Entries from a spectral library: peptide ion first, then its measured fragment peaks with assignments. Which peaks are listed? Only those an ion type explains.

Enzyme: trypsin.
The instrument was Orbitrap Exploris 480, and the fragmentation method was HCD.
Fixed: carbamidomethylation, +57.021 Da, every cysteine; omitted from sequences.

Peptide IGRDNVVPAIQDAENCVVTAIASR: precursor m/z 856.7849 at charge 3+
[169.097,16] = PA internal
[175.119,7] = y1
[244.093,11] = QD internal
[262.150,8] = y2
[282.182,8] = PAI internal
[333.188,24] = y3
[410.242,9] = NVVP internal
[446.272,10] = y4
[517.308,12] = y5
[525.267,14] = PAIQD internal
[618.357,32] = y6
[655.354,13] = b6
[717.426,40] = y7
[754.420,100] = b7
[816.497,23] = y8
[907.962,14] = y17²⁺
[922.509,22] = b9
[976.522,19] = y9
[1035.596,21] = b10
[1090.566,24] = y10
[1163.647,7] = b11
[1219.612,15] = y11
[1290.652,9] = y12
[1405.681,13] = y13
[1533.736,9] = y14
Reliability: 90%